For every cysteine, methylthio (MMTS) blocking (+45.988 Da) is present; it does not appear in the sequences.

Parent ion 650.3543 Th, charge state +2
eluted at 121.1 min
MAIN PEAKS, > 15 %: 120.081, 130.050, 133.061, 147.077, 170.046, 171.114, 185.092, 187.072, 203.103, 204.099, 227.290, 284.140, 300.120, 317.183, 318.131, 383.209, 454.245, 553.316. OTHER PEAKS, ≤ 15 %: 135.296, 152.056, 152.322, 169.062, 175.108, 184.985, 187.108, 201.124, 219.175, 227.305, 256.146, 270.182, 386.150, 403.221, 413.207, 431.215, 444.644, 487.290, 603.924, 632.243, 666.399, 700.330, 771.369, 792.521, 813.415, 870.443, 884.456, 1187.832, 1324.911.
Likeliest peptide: TTDIPWVAVIGQ (strong)
Elemental formula: C60H94N14O18; Calculated mass: 1298.6871 Da; Error: +5.4 ppm; Intensity explained: 71%; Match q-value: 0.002; Measured neutral mass: 1298.694 Da
Annotated peaks:
130.050 y(1)-NH3
147.077 y(1)
171.114 int VA
175.108 a(2)
185.092 b(2)-H2O
187.072 y(2)-NH3
203.103 b(2)
204.099 y(2)
256.146 int PW-CO
270.182 int VAV
284.140 int PW
300.120 b(3)-H2O
317.183 y(3)
318.131 b(3)
383.209 int PWV
403.221 a(4)
413.207 b(4)-H2O
431.215 b(4)
454.245 int PWVA
487.290 y(5)
553.316 int PWVAV
666.399 int PWVAVI
813.415 b(7)
884.456 b(8)

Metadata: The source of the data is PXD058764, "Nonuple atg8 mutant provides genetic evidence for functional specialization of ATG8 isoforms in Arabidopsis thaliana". Material from Arabidopsis thaliana was analysed. Peptides were generated by digestion with trypsin. Instrument used: Orbitrap Exploris 480. Fragmentation used: HCD.